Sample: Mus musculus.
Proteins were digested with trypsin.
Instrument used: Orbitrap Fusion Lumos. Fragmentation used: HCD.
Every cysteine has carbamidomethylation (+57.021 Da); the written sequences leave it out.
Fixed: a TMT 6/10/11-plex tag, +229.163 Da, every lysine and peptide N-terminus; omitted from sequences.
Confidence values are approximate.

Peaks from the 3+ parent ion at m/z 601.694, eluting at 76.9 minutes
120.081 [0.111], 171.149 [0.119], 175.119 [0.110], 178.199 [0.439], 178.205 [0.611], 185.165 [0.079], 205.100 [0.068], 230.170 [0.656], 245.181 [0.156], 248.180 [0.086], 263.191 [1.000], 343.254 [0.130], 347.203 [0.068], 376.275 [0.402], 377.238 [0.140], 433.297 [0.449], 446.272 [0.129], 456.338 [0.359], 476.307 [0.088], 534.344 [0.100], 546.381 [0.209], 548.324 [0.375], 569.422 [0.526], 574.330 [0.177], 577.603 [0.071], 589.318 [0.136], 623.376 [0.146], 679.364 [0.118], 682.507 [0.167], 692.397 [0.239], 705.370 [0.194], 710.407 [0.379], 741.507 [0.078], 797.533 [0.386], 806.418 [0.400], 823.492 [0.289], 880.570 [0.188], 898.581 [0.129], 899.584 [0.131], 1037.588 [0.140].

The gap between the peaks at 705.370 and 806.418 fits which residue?
Here the gap is 101.048, a match for threonine (T) with its residue mass of 101.048.

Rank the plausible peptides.
LLLLDTVTMQVTAR 0.99

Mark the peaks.
y1: 175.119
cleaved tag: 230.170
b1: 343.254
y3: 347.203
y4: 446.272
b2: 456.338
b3: 569.422
y5: 574.330
b4: 682.507
y6: 705.370
b5: 797.533
y7: 806.418
b6-H2O: 880.570
b6: 898.581
b6 iso1: 899.584

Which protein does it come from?
Coatomer subunit gamma-1 (Copg1, Q9QZE5), residues 846 to 859.

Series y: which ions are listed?
y1, y3, y4, y5, y6 and y7.

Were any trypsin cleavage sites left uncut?
Count: 0.

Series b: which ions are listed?
b1, b2, b3, b4, b5 and b6.